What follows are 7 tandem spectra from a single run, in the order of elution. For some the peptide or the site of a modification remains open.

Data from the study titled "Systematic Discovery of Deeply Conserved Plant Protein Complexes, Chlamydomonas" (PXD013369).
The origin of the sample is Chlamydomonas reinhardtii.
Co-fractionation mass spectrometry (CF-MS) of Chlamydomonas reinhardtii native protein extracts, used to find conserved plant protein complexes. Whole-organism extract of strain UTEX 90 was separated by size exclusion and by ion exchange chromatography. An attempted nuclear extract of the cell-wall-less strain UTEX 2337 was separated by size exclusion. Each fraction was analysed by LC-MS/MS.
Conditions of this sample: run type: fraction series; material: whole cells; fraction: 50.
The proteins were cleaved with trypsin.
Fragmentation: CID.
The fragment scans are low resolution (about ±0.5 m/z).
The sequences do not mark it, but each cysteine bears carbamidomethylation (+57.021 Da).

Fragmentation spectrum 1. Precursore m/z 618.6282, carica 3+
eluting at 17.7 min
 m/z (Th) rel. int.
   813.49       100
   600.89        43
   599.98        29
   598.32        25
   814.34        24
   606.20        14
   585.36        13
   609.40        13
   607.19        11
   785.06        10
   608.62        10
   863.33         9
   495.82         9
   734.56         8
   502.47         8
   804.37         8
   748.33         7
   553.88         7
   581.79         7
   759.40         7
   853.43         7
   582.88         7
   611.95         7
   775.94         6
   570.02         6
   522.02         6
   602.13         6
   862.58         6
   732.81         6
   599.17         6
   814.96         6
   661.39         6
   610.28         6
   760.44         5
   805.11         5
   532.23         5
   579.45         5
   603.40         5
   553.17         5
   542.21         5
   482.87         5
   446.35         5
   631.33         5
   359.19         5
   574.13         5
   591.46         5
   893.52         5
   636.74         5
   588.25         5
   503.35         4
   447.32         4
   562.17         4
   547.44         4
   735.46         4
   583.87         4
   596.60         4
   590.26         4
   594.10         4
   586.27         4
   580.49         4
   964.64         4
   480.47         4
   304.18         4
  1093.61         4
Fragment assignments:
304.18: y2
532.23: y4
748.33: y6
863.33: y7
785.06: y14^2+
813.49: y15^2+
585.36: y16^3+
446.35: b9^2+
495.82: b10^2+
804.37: y15-18^2+
Candidates:
1. VKGPAGEHDVDSEVEER at M+1 [very high]
Share of listed intensity explained: 29% | Order taken from the database: P4-D9, S12-E13, V14-E15, E16-R17

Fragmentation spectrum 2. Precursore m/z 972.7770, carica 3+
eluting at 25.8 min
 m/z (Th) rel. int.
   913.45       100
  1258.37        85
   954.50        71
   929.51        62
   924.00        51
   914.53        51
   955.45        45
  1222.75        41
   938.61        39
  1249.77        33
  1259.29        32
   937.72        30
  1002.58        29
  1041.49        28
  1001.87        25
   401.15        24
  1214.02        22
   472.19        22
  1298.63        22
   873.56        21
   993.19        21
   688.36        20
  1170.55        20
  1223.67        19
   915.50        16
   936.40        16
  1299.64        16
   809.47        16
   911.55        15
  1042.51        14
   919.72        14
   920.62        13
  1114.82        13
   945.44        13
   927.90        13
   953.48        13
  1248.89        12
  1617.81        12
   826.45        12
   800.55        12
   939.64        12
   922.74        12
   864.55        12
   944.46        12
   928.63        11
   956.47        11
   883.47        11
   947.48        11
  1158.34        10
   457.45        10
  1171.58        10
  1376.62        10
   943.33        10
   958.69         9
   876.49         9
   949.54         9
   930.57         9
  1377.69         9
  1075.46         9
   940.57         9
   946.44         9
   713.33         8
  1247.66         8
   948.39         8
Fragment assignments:
401.15: y3
472.19: y4
688.36: y6
913.45: y8
457.45: y8^2+
1041.49: y9
1170.55: y10
1298.63: y11
876.49: b8
947.48: b9
1075.46: b10
1247.66: b12
1376.62: b13
1617.81: b15
809.47: b15^2+
873.56: b16^2+
1001.87: b18^2+
1114.82: b20^2+
1158.34: b21^2+
1222.75: b22^2+
1258.37: b23^2+
800.55: b15-18^2+
864.55: b16-18^2+
993.19: b18-18^2+
914.53: y8 13C
948.39: b9 13C
1042.51: y9 13C
1171.58: y10 13C
1299.64: y11 13C
1377.69: b13 13C
Candidates:
1. KTEEEGSDAQTAEQIQEQPQSEAPER at M+1 [very high]
Share of listed intensity explained: 49% | Order taken from the database: K1-D8, T11-A12, Q14-I15, P19-Q20, P24-R26

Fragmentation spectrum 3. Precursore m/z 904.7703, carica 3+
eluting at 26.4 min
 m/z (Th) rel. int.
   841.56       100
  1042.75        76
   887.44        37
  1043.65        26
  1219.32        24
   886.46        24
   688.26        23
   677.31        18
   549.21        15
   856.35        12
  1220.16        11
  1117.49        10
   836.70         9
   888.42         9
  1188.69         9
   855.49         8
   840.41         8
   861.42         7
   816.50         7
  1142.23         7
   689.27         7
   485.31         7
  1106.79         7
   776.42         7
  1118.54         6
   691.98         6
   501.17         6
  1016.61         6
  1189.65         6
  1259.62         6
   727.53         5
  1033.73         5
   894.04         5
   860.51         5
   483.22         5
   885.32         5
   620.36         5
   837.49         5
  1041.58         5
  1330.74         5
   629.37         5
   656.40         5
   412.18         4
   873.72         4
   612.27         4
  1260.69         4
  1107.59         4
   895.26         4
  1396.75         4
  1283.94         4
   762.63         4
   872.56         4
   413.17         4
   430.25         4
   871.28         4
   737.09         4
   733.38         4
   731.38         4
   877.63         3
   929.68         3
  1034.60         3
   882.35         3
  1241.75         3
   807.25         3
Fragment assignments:
688.26: y6
816.50: y7
887.44: y8
1016.61: y9
1117.49: y10
1188.69: y11
1259.62: y12
1330.74: y13
737.09: y15^2+
836.70: y18^2+
894.04: y19^2+
929.68: y20^2+
1042.75: y22^2+
1106.79: y23^2+
1142.23: y24^2+
430.25: b5
501.17: b6
629.37: b7
855.49: b9
1041.58: b11
656.40: b15^2+
691.98: b16^2+
727.53: b17^2+
1219.32: b27^2+
856.35: b28^3+
412.18: b5-18
483.22: b6-18
689.27: y6 13C
888.42: y8 13C
1118.54: y10 13C
1189.65: y11 13C
1260.69: y12 13C
Candidates:
1. SAAAEAKPEAN(+0.98)GAAAAAAATEAKPAEDEK [high]
Share of listed intensity explained: 52% | Order taken from the database: S1-E5, P8-E9, G12-A14, P24-D27

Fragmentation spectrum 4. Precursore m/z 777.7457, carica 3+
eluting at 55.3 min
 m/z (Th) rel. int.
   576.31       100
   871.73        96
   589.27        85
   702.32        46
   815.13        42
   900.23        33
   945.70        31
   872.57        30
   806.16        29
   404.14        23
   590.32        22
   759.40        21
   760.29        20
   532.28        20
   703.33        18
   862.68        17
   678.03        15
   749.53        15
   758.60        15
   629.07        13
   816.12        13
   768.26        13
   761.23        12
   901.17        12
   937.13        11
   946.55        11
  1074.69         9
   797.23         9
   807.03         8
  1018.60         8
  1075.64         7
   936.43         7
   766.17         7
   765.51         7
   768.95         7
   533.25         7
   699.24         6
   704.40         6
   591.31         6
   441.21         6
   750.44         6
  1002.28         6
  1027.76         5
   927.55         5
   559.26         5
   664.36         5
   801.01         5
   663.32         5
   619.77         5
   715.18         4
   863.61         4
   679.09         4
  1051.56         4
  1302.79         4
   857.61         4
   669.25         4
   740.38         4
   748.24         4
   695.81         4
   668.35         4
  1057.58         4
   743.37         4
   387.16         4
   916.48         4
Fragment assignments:
532.28: y4
589.27: y5
702.32: y6
916.48: y8
629.07: y12^2+
945.70: y17^2+
1002.28: y18^2+
1051.56: y19^2+
441.21: b4
927.55: b8
1074.69: b9
758.60: b14^2+
815.13: b15^2+
871.73: b16^2+
900.23: b17^2+
1057.58: b9-17
749.53: b14-18^2+
806.16: b15-18^2+
862.68: b16-18^2+
533.25: y4 13C
590.32: y5 13C
703.33: y6 13C
1075.64: b9 13C
Candidates:
1. EVVLPFNKFPGADTLLGPEMR at M+1 [very high]
Share of listed intensity explained: 55% | Order taken from the database: E1-V2, P5-K8, P10-D13, P18-R21

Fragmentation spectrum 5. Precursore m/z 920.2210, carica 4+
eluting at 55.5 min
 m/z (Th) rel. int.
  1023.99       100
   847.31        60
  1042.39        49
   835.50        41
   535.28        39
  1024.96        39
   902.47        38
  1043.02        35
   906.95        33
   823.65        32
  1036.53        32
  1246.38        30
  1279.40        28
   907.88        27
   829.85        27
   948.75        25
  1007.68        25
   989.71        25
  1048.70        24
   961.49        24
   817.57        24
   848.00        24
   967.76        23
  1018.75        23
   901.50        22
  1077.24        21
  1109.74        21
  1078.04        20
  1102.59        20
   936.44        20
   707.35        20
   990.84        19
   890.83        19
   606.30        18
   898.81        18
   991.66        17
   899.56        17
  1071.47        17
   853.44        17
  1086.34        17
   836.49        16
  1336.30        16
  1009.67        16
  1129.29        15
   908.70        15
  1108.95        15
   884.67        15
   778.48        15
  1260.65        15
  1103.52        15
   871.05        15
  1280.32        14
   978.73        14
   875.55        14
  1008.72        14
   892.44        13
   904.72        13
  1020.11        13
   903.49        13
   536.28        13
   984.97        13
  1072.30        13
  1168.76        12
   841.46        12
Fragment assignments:
535.28: y4
606.30: y5
707.35: y6
778.48: y7
835.50: y8
936.44: y9
1007.68: y10
978.73: b16^2+
1279.40: b22^2+
1102.59: y11-18
1129.29: b19^2+ or y31^3+
536.28: y4 13C
836.49: y8 13C
1008.72: y10 13C
1103.52: y11-18 13C
Candidates:
1. EYVFRPPMQPTHVFLIDVSQTAIATGATASLCR at M+1 [moderate]
2. EYVFRPPMQ(+0.98)PTHVFLIDVSQTAIATGATASLCR [very low]
The 1 Da shift has two readings: isotope or deamidation.

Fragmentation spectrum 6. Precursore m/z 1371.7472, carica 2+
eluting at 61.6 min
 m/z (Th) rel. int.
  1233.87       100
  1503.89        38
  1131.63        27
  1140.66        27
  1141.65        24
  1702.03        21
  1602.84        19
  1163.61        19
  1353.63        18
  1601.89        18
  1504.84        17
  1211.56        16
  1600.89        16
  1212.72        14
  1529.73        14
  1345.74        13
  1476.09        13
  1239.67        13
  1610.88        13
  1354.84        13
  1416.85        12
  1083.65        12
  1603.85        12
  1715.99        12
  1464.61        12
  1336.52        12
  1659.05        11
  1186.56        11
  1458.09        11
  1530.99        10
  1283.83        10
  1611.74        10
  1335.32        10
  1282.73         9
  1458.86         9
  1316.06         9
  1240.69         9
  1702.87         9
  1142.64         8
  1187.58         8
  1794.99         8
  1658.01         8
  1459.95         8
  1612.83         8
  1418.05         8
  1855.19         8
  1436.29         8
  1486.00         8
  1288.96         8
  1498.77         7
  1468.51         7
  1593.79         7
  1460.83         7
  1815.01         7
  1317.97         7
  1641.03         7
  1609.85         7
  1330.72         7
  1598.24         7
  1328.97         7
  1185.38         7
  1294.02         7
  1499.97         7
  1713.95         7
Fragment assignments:
1131.63: y10
1345.74: y12
1416.85: y13
1503.89: y14
1602.84: y15
1715.99: y16
1815.01: y17
1185.38: y22^2+
1233.87: y23^2+
1140.66: b10
1239.67: b11
1498.77: b14
1593.79: b15-18
1141.65: b10 13C
1240.69: b11 13C
1504.84: y14 13C
1603.85: y15 13C
Candidates:
1. YLPPETQVVLVSATLPAEVLEMTNK [high]
Share of listed intensity explained: 42% | Order taken from the database: Y1-L2, P4-V8, P16-K25

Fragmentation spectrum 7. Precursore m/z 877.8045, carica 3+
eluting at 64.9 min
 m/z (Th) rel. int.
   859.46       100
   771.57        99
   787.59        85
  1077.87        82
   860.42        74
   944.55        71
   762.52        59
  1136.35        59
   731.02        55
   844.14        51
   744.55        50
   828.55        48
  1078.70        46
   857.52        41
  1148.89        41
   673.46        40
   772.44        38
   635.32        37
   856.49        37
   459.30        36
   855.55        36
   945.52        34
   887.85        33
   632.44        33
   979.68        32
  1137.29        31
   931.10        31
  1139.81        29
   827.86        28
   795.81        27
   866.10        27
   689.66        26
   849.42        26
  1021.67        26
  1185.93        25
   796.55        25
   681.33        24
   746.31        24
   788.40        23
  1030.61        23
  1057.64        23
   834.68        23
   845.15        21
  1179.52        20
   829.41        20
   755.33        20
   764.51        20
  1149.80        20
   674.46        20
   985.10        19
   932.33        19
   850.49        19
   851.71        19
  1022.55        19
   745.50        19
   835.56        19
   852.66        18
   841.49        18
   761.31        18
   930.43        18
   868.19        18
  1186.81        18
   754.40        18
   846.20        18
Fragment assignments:
459.30: y4
673.46: y6
744.55: y7
857.52: y8
1057.64: y10
930.43: y17^2+
1148.89: y21^2+
887.85: b16^2+
944.55: b17^2+
1030.61: b19^2+
1139.81: y21-18^2+
754.40: b7-18
1021.67: b19-18^2+
674.46: y6 13C
745.50: y7 13C
Candidates:
1. GN(+0.98)YPLLIMAEDVEQEALATLVVNK [moderate]
2. GNYPLLIMAEDVEQEALATLVVNK at M+1 [very low]
The 1 Da shift has two readings: isotope or deamidation.